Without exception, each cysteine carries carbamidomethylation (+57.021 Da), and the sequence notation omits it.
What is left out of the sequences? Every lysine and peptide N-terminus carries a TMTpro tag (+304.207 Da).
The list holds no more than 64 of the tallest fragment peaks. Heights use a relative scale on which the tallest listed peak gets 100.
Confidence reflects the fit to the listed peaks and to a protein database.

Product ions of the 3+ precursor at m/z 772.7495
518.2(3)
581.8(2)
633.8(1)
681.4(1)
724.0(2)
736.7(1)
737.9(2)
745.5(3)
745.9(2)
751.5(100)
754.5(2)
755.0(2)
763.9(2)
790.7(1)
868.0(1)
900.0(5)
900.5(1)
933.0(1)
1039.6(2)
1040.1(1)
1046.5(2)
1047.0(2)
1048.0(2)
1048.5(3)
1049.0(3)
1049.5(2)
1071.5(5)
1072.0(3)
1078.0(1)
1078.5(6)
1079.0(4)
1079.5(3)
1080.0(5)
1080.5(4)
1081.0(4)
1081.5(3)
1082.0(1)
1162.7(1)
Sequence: M(+15.99)TVTGGSSLPKDEVDR
Certainty: 0.90
PTMs: oxidation on M1
Chemical formula: C85[13C]14H168N22[15N]4O34S
Intensity explained: 8%
From protein: Chaperone protein DnaK (dnaK, A0A291QBS4)
Location: 470-485
Species: Streptomyces formicae
Neutral mass: 2315.227 Da
Assignments: 518.2 is y4; 900.0 is b12 2+; 1048.5 is y6-NH3; 1071.5 is b15 2+

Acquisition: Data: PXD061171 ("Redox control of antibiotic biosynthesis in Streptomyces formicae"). Source organism: Streptomyces formicae. Recorded for this sample: material: whole-cell biomass; medium: SFM agar; time: 5 days growth. Digestion enzyme: trypsin. The mass spectrometer used was Orbitrap Eclipse, with CID as the fragmentation method. Low-resolution MS/MS; allow 0.5 m/z on fragment masses.